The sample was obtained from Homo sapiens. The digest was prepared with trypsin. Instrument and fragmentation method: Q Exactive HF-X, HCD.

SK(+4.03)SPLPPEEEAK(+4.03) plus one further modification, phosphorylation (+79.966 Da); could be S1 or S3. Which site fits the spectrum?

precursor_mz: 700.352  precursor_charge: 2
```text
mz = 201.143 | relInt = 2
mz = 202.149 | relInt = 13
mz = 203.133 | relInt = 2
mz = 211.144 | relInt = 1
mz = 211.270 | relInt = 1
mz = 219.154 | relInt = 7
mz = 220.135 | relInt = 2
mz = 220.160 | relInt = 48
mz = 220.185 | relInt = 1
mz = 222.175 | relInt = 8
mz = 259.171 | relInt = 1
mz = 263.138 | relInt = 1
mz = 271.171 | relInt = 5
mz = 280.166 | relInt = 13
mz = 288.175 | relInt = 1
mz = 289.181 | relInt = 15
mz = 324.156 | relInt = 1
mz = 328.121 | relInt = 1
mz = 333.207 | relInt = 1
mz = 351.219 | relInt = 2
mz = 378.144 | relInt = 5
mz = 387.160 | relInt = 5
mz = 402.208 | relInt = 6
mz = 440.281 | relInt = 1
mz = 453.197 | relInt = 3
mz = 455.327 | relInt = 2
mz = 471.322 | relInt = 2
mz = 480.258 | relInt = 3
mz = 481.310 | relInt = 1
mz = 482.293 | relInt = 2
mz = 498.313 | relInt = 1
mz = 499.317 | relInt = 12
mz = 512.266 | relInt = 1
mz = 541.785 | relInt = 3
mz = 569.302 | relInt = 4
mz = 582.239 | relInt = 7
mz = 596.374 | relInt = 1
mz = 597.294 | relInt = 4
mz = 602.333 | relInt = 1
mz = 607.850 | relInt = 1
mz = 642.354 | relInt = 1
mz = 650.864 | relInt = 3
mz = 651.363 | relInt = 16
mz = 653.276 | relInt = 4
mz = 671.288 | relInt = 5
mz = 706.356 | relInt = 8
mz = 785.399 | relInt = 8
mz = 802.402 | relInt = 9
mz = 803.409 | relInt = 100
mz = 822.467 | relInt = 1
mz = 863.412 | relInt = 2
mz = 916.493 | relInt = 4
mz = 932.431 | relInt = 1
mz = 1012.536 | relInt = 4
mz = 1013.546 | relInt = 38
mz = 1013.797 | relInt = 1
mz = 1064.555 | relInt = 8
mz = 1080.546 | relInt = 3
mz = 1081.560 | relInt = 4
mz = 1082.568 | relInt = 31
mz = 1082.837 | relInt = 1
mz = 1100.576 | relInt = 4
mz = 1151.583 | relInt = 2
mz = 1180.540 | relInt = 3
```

Compatible with b2 at 220.160 and y10 at 1180.540: S3. Not compatible: S1. With the modification at S3, the peptide reads SK(+4.03)S(+79.97)PLPPEEEAK(+4.03).

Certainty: almost certain
Annotated peaks: 803.409 (y7), 220.160 (b2), 1013.546 (y9), 1082.568 (y10-H3PO4), 651.363 (prec-H3PO4²⁺), 289.181 (b3-H3PO4), 202.149 (b2-H2O), 499.317 (b5-H3PO4), 706.356 (y6), 785.399 (y7-H2O), 222.175 (y2), 582.239 (int PPEEE), 402.208 (y7²⁺), 378.144 (int S(+79.97)PL), 387.160 (b3), 569.302 (a5), 597.294 (b5), 653.276 (int PPEEEA), 916.493 (y8), 480.258 (y4), 453.197 (int PPEE), 1180.540 (y10), 1080.546 (b10-H3PO4), 541.785 (y10-H3PO4²⁺), 203.133 (b2-NH3), 1151.583 (b11-H3PO4), 351.219 (y3), 211.144 (int PL), 596.374 (b6-H3PO4), 324.156 (int PPE), 822.467 (b8-H3PO4), 607.850 (y11-H3PO4²⁺), 333.207 (y3-H2O)